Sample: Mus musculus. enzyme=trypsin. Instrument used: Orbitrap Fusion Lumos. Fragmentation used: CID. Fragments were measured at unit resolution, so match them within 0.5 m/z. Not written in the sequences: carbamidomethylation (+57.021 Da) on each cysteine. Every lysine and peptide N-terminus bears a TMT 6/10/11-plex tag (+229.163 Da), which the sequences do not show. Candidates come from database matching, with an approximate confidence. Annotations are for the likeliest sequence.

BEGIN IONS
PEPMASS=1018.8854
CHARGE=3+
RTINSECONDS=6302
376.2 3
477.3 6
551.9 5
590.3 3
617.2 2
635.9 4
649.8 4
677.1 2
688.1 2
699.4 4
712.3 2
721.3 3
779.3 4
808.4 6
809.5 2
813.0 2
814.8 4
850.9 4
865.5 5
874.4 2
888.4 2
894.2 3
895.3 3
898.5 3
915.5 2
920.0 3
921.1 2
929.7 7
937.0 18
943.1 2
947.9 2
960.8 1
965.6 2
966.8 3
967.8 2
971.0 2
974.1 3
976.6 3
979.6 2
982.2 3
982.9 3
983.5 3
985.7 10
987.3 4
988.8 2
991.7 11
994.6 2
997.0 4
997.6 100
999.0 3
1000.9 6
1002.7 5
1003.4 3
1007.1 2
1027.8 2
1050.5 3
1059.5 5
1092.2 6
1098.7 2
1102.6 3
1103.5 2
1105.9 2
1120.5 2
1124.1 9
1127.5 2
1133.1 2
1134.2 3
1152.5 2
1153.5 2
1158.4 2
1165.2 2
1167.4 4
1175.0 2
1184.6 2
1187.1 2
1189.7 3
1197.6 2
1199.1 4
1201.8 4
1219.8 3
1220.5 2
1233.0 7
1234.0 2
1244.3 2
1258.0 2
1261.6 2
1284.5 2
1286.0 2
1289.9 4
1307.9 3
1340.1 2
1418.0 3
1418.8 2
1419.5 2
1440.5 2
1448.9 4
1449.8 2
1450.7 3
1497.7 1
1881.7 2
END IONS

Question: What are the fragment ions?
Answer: 376.2 [y(1) +K] | 477.3 [y(2) +T] | 590.3 [y(3) +I] | 808.4 [y(5) +SM] | 1219.8 [y(18)++] | 1102.6 [b(6)] | 551.9 [b(6)++] | 699.4 [b(9)++ +PVV] | 779.3 [b(10)++ +C] | 865.5 [b(12)++ +AT] | 929.7 [b(13)++ +Q] | 1059.5 [b(15)++ +M[Oxidation]L] | 1124.1 [b(16)++ +E] | 1233.0 [b(18)++ +SM] | 1289.9 [b(19)++ +I] | 809.5 [y(5) isotope] | 1103.5 [b(6) isotope]

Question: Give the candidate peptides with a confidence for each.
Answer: CNLAGKPVVCATQM[Oxidation]LESMITK
Confidence: secure

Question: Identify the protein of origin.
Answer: Pyruvate kinase PKLR (Pklr, P53657), residues 360 to 380.

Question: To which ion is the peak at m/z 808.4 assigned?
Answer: m/z 808.4: y(5), the last 5 residues (SMITK), charge 1+.

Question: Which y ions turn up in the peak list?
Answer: y1, y2, y3, y5 and y18.